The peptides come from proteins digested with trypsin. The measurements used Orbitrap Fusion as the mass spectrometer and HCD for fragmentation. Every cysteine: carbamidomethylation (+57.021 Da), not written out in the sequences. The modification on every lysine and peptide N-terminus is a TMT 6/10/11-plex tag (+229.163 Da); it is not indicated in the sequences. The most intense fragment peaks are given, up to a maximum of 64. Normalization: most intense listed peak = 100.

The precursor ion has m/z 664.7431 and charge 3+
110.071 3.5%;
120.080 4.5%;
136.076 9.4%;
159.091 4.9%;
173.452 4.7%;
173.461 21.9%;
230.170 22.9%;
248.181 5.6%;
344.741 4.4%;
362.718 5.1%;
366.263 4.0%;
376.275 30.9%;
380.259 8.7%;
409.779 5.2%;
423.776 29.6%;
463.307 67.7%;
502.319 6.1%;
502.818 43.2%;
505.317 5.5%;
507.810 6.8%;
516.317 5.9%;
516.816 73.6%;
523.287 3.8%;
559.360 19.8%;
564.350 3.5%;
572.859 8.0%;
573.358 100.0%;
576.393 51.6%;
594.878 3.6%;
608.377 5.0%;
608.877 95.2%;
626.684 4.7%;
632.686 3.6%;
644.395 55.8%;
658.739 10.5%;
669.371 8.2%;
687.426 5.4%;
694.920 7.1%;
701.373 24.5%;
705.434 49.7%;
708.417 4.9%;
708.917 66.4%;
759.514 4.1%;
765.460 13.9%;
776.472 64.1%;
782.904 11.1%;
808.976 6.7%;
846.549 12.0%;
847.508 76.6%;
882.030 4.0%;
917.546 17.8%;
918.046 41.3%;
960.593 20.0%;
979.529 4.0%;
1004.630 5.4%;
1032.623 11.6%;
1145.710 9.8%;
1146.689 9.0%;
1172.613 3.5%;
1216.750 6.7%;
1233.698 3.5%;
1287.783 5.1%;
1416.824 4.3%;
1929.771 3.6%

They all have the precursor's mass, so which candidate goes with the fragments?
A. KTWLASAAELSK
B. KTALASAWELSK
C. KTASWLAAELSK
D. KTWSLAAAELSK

Pick C, KTASWLAAELSK.

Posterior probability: 99%
Explained peaks: y1 = 376.275 | y2 = 463.307 | y3 = 576.393 | y4 = 705.434 | y5 = 776.472 | y6 = 847.508 | y7 = 960.593 | y9 = 1233.698 | b2^2 = 344.741 | b3 = 759.514 | b3^2 = 380.259 | b4 = 846.549 | b4^2 = 423.776 | b5 = 1032.623 | b5^2 = 516.816 | b6 = 1145.710 | b6^2 = 573.358 | b7 = 1216.750 | b7^2 = 608.877 | b8 = 1287.783 | b8^2 = 644.395 | b9 = 1416.824 | b9^2 = 708.917 | b10^2 = 765.460 | b11^2 = 808.976 | y3-NH3 = 559.360 | y4-H2O = 687.426 | b5-H2O^2 = 507.810 | b6-H2O^2 = 564.350 | a5 = 1004.630 | p-H2O^3 = 658.739 | Imm-W = 159.091 | cleaved tag = 230.170